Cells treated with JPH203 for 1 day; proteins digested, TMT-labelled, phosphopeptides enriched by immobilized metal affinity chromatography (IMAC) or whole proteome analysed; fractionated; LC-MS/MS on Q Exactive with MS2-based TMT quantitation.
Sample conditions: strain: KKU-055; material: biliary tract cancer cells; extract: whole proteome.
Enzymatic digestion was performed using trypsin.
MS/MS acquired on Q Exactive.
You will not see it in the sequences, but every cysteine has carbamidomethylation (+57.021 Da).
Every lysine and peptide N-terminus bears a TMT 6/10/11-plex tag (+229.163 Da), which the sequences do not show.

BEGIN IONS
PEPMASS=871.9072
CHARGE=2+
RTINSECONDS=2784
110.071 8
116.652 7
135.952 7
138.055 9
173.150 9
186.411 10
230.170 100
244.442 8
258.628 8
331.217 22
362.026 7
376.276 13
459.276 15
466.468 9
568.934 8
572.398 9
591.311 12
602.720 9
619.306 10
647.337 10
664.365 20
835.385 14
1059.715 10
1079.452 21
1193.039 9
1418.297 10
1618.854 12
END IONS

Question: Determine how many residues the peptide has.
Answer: Number of residues: 10.

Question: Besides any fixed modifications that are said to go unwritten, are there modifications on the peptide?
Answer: No reportable modification.

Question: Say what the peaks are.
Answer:
m/z 230.17: cleaved tag
m/z 331.22: b1
m/z 1079.45: b7
m/z 664.37: y3
m/z 459.28: b2
m/z 835.39: b5
m/z 376.28: y1
m/z 591.31: a3
m/z 647.34: y3-NH3
m/z 619.31: b3

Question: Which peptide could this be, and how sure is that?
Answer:
1) TQCSEEDQCK, probability 99%

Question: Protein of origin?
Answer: Protein fem-1 homolog B (FEM1B, Q9UK73), residues 457 to 466.

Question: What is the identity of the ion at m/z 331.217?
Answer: At m/z 331.217: b1, corresponding to the first residue (T), charge 1+.

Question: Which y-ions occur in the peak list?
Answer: y1 and y3.